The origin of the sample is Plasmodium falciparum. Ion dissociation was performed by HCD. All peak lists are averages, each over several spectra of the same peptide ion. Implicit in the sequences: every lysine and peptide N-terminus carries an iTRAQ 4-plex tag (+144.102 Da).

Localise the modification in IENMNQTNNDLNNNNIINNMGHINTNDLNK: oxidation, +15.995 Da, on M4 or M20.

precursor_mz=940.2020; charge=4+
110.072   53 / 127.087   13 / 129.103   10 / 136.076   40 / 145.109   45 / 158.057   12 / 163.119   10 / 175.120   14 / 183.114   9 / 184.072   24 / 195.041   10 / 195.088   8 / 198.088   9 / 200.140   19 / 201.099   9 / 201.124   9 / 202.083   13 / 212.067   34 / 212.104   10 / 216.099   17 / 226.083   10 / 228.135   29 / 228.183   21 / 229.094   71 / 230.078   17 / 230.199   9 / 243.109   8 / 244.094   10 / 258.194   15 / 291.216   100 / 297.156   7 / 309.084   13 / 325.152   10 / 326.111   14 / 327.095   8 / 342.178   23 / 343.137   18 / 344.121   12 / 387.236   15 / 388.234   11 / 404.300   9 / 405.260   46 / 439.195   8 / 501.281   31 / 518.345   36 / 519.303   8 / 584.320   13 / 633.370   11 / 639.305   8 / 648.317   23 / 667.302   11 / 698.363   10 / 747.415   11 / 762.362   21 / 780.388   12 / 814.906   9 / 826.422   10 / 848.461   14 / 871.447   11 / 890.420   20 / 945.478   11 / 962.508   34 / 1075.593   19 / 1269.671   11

The site turns out to be M4: IENM(+15.99)NQTNNDLNNNNIINNMGHINTNDLNK. b4 at 648.317, b5 at 762.362 and y14^2 at 871.447 will fit M4 but will not fit M20.

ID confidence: 99%
What each peak is: 110.072 is H immonium | 145.109 is whole tag | 195.088 is internal GH | 198.088 is internal TN-H2O | 200.140 is internal LN-CO | 201.099 is internal NN-CO | 202.083 is internal ND-CO | 216.099 is internal TN | 226.083 is internal EN-H2O | 228.135 is internal LN | 229.094 is internal NN | 230.078 is internal ND | 230.199 is a1 | 243.109 is internal NQ | 244.094 is internal EN | 258.194 is b1 | 291.216 is y1 | 342.178 is internal LNN | 343.137 is internal NNN | 344.121 is internal NND | 387.236 is b2 | 388.234 is y2-NH3 | 405.260 is y2 | 501.281 is b3 | 518.345 is y3 | 584.320 is b4-CH4SO | 633.370 is y4 | 648.317 is b4 | 698.363 is b5-CH4SO | 747.415 is y5 | 762.362 is b5 | 814.906 is y13^2 | 826.422 is b6-CH4SO | 848.461 is y6 | 871.447 is y14^2 | 890.420 is b6 | 945.478 is y7-NH3 | 962.508 is y7 | 1075.593 is y8 | 1269.671 is y10